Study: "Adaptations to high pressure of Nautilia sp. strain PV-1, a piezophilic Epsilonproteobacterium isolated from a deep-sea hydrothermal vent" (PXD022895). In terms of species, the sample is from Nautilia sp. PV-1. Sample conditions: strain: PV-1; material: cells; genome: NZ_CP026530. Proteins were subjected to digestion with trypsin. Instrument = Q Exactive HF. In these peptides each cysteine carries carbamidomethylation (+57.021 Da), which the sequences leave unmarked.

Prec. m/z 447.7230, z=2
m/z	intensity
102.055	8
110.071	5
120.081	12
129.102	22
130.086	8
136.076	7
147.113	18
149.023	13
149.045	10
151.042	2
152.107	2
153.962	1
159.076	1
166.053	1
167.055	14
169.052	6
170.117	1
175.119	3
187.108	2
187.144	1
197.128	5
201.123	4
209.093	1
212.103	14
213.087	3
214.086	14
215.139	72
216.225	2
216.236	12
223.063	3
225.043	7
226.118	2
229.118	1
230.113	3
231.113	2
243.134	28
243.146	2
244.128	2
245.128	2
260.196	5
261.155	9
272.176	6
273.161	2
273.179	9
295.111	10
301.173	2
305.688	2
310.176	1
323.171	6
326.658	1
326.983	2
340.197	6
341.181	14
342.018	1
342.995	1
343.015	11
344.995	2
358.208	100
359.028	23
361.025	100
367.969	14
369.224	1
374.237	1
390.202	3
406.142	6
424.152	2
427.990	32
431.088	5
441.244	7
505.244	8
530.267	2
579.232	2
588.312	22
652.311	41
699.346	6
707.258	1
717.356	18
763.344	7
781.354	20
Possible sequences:
* LEFM(ox)PNK [99%]
Modifications: oxidation on M4 | Chemical formula: C40H63N9O12S | Theoretical neutral mass: 893.4317 Da | Intensity explained: 56% | Protein: Large ribosomal subunit protein uL22 (rplV, B9L6M8) | Residues whose order the peaks leave open: none
Matched peaks:
  102.055 Imm-E
  120.081 Imm-F
  129.102 y(1)-H2O
  130.086 y(1)-NH3
  147.113 y(1)
  212.103 internal PN
  215.139 a(2)
  243.134 b(2)
  243.146 y(2)-H2O
  244.128 y(2)-NH3
  261.155 y(2)
  295.111 internal FM(ox)
  326.658 y(5) 2+
  340.197 y(3)-H2O
  341.181 y(3)-NH3
  358.208 y(3)
  390.202 b(3)
  406.142 internal EFM(ox)-H2O
  424.152 internal EFM(ox)
  441.244 y(4)-CH4SO
  505.244 y(4)
  588.312 y(5)-CH4SO
  652.311 y(5)
  717.356 y(6)-CH4SO
  763.344 y(6)-H2O
  781.354 y(6)